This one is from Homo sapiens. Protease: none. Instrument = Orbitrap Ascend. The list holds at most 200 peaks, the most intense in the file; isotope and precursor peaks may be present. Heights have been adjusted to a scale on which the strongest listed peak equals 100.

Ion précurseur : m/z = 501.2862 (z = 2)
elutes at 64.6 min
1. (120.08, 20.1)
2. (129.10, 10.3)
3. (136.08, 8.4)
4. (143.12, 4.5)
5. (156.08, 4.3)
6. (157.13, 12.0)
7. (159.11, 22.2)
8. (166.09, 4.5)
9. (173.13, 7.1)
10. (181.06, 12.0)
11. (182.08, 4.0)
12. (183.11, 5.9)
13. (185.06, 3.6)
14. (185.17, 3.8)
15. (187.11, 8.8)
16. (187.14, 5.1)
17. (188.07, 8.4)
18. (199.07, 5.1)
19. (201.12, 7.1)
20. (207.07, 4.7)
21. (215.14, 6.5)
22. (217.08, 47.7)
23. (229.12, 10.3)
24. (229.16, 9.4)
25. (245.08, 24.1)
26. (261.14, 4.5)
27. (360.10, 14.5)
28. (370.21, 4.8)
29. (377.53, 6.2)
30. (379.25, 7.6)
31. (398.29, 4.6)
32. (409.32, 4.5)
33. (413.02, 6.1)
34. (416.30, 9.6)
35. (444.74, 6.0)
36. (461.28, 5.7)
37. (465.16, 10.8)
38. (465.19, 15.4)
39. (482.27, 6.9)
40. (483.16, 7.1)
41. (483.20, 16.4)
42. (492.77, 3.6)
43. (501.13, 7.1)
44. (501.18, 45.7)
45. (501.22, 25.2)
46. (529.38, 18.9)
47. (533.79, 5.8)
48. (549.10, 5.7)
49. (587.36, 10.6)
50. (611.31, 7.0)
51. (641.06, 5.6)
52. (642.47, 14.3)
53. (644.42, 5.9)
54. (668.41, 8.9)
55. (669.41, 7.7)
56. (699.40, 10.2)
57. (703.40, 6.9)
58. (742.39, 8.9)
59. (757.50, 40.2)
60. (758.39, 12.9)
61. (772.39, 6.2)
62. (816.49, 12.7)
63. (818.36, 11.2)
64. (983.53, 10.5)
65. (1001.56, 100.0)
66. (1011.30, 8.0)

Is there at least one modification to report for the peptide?
No.

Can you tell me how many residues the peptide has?
Peptide length = 8 residues.

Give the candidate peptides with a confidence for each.
DEDLIRKL
Confidence: 0.99

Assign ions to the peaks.
1001.56 → p
217.08 → a2
757.50 → y6
245.08 → b2
529.38 → y4
360.10 → b3
642.47 → y5
416.30 → y3
379.25 → y6^2
398.29 → y3-H2O
492.77 → p-NH3^2